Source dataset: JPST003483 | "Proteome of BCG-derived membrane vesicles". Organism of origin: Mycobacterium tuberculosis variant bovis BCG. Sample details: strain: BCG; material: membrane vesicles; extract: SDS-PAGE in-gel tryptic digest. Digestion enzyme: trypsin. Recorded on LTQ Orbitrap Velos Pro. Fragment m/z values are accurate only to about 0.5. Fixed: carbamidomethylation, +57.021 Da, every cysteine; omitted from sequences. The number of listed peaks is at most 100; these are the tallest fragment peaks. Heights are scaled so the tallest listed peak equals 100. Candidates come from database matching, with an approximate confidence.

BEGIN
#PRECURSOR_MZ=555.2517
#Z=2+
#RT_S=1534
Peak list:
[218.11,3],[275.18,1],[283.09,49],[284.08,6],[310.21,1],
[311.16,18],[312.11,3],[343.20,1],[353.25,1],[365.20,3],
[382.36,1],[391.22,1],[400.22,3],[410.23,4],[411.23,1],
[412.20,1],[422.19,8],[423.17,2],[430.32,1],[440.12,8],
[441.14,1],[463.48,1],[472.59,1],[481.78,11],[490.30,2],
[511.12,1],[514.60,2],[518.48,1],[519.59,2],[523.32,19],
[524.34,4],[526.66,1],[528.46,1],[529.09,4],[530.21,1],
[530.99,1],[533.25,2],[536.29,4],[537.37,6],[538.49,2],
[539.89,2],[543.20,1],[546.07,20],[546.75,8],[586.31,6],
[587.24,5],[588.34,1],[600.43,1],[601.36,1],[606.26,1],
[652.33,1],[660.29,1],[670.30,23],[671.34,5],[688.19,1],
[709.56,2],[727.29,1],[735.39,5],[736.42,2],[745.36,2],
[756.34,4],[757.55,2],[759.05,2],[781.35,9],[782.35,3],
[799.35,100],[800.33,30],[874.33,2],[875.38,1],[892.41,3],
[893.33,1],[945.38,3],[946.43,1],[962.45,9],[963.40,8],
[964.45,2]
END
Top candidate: FYEM[+15.9949]TGFAK
Match confidence: 0.99
Elemental formula: C52H72N10O15S; Calculated monoisotopic mass: 1108.4899 Da; Matched intensity: 74%; Backbone bonds with an ion: 7 of 8; Taxon: Mycobacterium tuberculosis
Annotated peaks:
- 218.11: y2
- 283.09: a2
- 311.16: b2
- 365.20: y3
- 400.22: y7(2+)
- 440.12: b3
- 441.14: b3+i
- 481.78: y8(2+)
- 523.32: y5
- 524.34: y5+i
- 546.07: precursor-H2O(2+)
- 587.24: b4
- 588.34: b4+i
- 670.30: y6
- 671.34: y6+i
- 781.35: y7-H2O
- 799.35: y7
- 800.33: y7+i
- 874.33: b7-H2O
- 875.38: b7-H2O+i
- 892.41: b7
- 893.33: b7+i
- 962.45: y8
- 963.40: b8
- 964.45: b8+i